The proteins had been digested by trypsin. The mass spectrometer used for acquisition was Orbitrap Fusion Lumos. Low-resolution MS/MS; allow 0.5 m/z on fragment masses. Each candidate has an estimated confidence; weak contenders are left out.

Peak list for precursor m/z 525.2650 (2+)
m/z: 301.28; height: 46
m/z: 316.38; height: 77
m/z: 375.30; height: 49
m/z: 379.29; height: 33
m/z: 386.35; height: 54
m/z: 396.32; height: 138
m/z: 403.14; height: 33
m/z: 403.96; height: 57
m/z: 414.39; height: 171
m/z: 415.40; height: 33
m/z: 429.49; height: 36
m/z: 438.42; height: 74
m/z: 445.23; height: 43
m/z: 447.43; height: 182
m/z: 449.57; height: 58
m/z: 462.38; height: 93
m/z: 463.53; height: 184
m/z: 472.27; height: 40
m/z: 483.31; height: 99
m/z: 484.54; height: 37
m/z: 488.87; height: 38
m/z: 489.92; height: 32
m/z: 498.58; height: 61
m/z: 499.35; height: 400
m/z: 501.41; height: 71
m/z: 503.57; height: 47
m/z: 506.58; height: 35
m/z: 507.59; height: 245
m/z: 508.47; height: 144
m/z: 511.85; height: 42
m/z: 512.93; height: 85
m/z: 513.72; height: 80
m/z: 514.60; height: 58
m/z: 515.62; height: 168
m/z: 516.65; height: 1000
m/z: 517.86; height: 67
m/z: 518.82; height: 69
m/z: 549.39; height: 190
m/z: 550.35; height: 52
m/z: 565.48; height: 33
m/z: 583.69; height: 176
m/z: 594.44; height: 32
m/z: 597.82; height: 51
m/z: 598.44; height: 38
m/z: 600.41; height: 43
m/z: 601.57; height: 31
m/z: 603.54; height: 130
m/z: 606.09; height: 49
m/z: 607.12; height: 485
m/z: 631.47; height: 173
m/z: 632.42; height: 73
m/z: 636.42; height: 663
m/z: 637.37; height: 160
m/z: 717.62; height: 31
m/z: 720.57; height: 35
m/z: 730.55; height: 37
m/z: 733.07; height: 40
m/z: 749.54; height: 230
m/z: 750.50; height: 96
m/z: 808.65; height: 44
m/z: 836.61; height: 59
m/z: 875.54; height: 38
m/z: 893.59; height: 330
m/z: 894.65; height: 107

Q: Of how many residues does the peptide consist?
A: Residues: 11.

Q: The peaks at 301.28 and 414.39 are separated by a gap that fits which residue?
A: Here the gap is 113.11, a match for leucine or isoleucine (L/I) with its residue mass of 113.08.

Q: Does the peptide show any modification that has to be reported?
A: The answer is no.

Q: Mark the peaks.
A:
ion	m/z
b4	301.28
y3	375.30
a5	386.35
b5-H2O	396.32
b5	414.39
b5 iso1	415.40
y9 2+	447.43
y4	462.38
b6-H2O	483.31
b6	501.41
prec-H2O 2+	516.65
y5	549.39
y5 iso1	550.35
y6	636.42
y6 iso1	637.37
y7	749.54
y7 iso1	750.50
y8	836.61
y9	893.59
y9 iso1	894.65

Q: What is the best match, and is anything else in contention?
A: GVGSLSSSEAR 0.99

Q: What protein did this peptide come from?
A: H(+)-transporting two-sector ATPase (atp8, F2YIA4), residues 73 to 83.

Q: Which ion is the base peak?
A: At m/z 516.65 the ion is prec-H2O 2+, which denotes the whole peptide after loss of water.

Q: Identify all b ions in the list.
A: b4, b5 and b6.